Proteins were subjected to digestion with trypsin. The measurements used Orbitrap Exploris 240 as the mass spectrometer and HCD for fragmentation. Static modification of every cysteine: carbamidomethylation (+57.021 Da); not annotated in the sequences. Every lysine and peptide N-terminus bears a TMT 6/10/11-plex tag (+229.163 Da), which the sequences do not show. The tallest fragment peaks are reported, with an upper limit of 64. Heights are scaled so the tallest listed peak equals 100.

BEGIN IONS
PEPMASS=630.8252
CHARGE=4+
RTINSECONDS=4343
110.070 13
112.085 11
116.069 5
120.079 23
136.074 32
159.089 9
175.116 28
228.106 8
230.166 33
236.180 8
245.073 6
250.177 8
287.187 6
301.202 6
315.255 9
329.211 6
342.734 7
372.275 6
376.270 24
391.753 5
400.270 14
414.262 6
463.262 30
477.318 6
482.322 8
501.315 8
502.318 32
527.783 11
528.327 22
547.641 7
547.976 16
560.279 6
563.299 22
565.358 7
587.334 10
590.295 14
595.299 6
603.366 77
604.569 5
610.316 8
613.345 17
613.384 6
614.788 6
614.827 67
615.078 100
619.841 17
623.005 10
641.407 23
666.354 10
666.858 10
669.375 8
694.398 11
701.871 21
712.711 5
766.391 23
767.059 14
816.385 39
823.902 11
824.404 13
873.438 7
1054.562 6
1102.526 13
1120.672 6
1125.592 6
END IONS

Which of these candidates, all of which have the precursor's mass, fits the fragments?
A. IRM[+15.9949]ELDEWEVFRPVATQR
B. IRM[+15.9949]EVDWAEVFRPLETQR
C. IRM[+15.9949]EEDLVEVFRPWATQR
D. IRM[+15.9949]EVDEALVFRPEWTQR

D, i.e. IRM[+15.9949]EVDEALVFRPEWTQR.

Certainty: 99%
Fragment annotation:
112.085	immonium R-NH3
120.079	immonium F
159.089	immonium W
175.116	y(1)
230.166	cleaved tag
250.177	b(2)(2+)
315.255	a(1)
482.322	b(2)-NH3
560.279	y(8)(2+)
590.295	y(4)
595.299	b(8)(2+)
614.827	parent-CH4SO(4+)
615.078	parent-CH4SO(4+) M+1
666.354	y(10)(2+)
666.858	y(10)(2+) M+1
701.871	y(11)(2+)
766.391	y(12)(2+)
816.385	y(6)
823.902	y(13)(2+)
824.404	y(13)(2+) M+1
873.438	y(14)(2+)
1054.562	b(7)-CH4SO
1102.526	y(8)-NH3
1125.592	b(8)-CH4SO